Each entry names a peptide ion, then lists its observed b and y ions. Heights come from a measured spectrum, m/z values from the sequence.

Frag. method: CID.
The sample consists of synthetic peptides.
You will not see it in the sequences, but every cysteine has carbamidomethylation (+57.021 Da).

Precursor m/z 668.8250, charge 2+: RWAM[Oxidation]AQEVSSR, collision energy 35
- 262.151(57) [y2]
- 289.151(6) [y5++]
- 343.188(46) [b2]
- 349.183(46) [y3]
- 353.180(24) [y6++]
- 380.682(19) [b6++]
- 388.698(78) [y7++]
- 414.225(82) [b3]
- 445.203(85) [b7++]
- 448.251(1000) [y4]
- 494.737(61) [b8++]
- 497.735(74) [y9++]
- 538.253(19) [b9++]
- 561.260(109) [b4]
- 577.294(100) [y5]
- 581.769(82) [b10++]
- 590.774(93) [y10++]
- 632.297(222) [b5]
- 705.353(80) [y6]
- 760.356(161) [b6]
- 776.390(133) [y7]
- 889.398(843) [b7]
- 923.425(35) [y8]
- 988.467(316) [b8]
- 994.462(76) [y9]
- 1075.499(138) [b9]
- 1162.531(264) [b10]
- 1180.542(377) [y10]

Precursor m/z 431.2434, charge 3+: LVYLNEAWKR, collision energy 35
- 152.111(1) [y2++]
- 175.119(5) [y1]
- 213.160(72) [b2]
- 245.150(2) [y3++]
- 280.669(3) [y4++]
- 303.214(1) [y2]
- 345.190(3) [y5++]
- 376.223(5) [b3]
- 402.212(25) [y6++]
- 458.754(24) [y7++]
- 489.293(3) [y3]
- 489.307(3) [b4]
- 540.285(1000) [y8++]
- 559.306(1) [b9++]
- 560.330(2) [y4]
- 589.819(53) [y9++]
- 603.350(2) [b5]
- 689.373(1) [y5]
- 732.393(2) [b6]
- 803.416(1) [y6]
- 803.430(1) [b7]

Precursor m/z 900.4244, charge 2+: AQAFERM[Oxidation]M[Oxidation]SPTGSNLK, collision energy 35
- 260.197(19) [y2]
- 271.140(33) [b3]
- 374.240(83) [y3]
- 402.217(17) [y8++]
- 418.208(64) [b4]
- 461.272(83) [y4]
- 499.215(8) [b8++]
- 518.293(185) [y5]
- 542.731(59) [b9++]
- 547.251(37) [b5]
- 549.252(6) [y10++]
- 591.258(32) [b10++]
- 619.341(67) [y6]
- 627.302(267) [y11++]
- 670.292(57) [b12++]
- 703.352(205) [b6]
- 713.808(60) [b13++]
- 716.394(463) [y7]
- 765.358(83) [y13++]
- 770.830(178) [b14++]
- 800.877(327) [y14++]
- 803.426(253) [y8]
- 827.372(1000) [b15++]
- 950.461(59) [y9]
- 997.423(167) [b8]
- 1084.455(353) [b9]
- 1097.497(64) [y10]
- 1181.508(11) [b10]
- 1253.598(160) [y11]
- 1282.555(149) [b11]
- 1339.577(92) [b12]
- 1382.640(57) [y12]
- 1426.609(94) [b13]
- 1529.709(16) [y13]
- 1540.652(139) [b14]
- 1600.746(21) [y14]
- 1653.736(71) [b15]

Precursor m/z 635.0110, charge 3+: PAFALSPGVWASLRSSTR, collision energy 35
- 182.103(1) [y3++]
- 276.167(2) [y2]
- 316.166(87) [b3]
- 360.212(16) [y6++]
- 363.199(6) [y3]
- 387.203(131) [b4]
- 439.246(23) [y8++]
- 450.231(8) [y4]
- 500.287(134) [b5]
- 532.286(25) [y9++]
- 581.820(45) [y10++]
- 587.319(88) [b6]
- 606.332(92) [y5]
- 610.331(46) [y11++]
- 658.857(500) [y12++]
- 684.372(14) [b7]
- 702.373(440) [y13++]
- 719.416(18) [y6]
- 727.401(11) [b14++]
- 741.393(23) [b8]
- 758.915(584) [y14++]
- 770.917(84) [b15++]
- 794.434(454) [y15++]
- 806.448(10) [y7]
- 814.433(24) [b16++]
- 840.461(17) [b9]
- 864.957(19) [b17++]
- 867.968(1000) [y16++]
- 877.485(10) [y8]
- 903.487(189) [y17++]
- 1026.541(15) [b10]
- 1063.564(4) [y9]
- 1097.578(1) [b11]
- 1162.633(3) [y10]
- 1184.610(2) [b12]
- 1219.654(1) [y11]
- 1297.694(1) [b13]
- 1403.739(2) [y13]
- 1627.859(1) [b16]

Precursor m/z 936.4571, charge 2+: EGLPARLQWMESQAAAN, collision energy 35
- 275.135(9) [y3]
- 300.155(6) [b3]
- 346.172(38) [y4]
- 397.208(3) [b4]
- 433.248(4) [b8++]
- 468.245(12) [b5]
- 474.231(30) [y5]
- 526.288(13) [b9++]
- 561.263(59) [y6]
- 624.346(41) [b6]
- 656.329(37) [b11++]
- 690.305(84) [y7]
- 699.845(34) [b12++]
- 737.430(80) [b7]
- 738.357(21) [y13++]
- 763.875(75) [b13++]
- 786.883(239) [y14++]
- 799.393(419) [b14++]
- 821.346(193) [y8]
- 834.912(786) [b15++]
- 843.425(58) [y15++]
- 865.489(243) [b8]
- 870.430(1000) [b16++]
- 1007.425(142) [y9]
- 1051.568(197) [b9]
- 1135.484(39) [y10]
- 1182.609(186) [b10]
- 1248.568(15) [y11]
- 1311.651(204) [b11]
- 1398.683(56) [b12]
- 1404.669(14) [y12]
- 1475.706(4) [y13]
- 1526.742(127) [b13]
- 1572.759(17) [y14]
- 1597.779(56) [b14]
- 1668.816(11) [b15]
- 1685.843(1) [y15]
- 1739.853(1) [b16]

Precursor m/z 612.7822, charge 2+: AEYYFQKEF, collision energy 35
- 201.087(151) [b2]
- 276.145(18) [y4++]
- 295.129(57) [y2]
- 349.679(2) [y5++]
- 364.150(250) [b3]
- 423.224(319) [y3]
- 431.211(6) [y6++]
- 465.721(68) [b7++]
- 512.742(443) [y7++]
- 527.214(180) [b4]
- 530.243(1000) [b8++]
- 551.282(241) [y4]
- 577.264(21) [y8++]
- 674.282(171) [b5]
- 698.351(548) [y5]
- 802.341(297) [b6]
- 861.414(374) [y6]
- 930.436(260) [b7]
- 1024.477(452) [y7]
- 1059.478(953) [b8]
- 1153.520(3) [y8]

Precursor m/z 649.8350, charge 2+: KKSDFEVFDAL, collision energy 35
- 203.139(65) [y2]
- 257.197(29) [b2]
- 318.166(40) [y3]
- 344.229(11) [b3]
- 368.187(5) [b6++]
- 417.721(51) [b7++]
- 459.256(139) [b4]
- 465.234(108) [y4]
- 491.256(91) [b8++]
- 548.769(1000) [b9++]
- 564.303(56) [y5]
- 584.288(604) [b10++]
- 606.325(117) [b5]
- 693.345(24) [y6]
- 735.367(224) [b6]
- 834.436(561) [b7]
- 840.414(80) [y7]
- 955.441(2) [y8]
- 981.504(322) [b8]
- 1042.473(16) [y9]
- 1096.531(264) [b9]
- 1167.568(68) [b10]
- 1170.568(48) [y10]

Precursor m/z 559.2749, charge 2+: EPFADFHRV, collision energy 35
- 227.103(2) [b2]
- 274.187(189) [y2]
- 337.174(27) [y5++]
- 372.693(37) [y6++]
- 374.171(12) [b3]
- 411.246(135) [y3]
- 445.208(37) [b4]
- 446.227(431) [y7++]
- 494.754(291) [y8++]
- 500.735(1000) [b8++]
- 673.342(160) [y5]
- 707.304(18) [b6]
- 744.379(87) [y6]
- 844.362(19) [b7]
- 891.447(45) [y7]
- 988.500(4) [y8]
- 1000.464(19) [b8]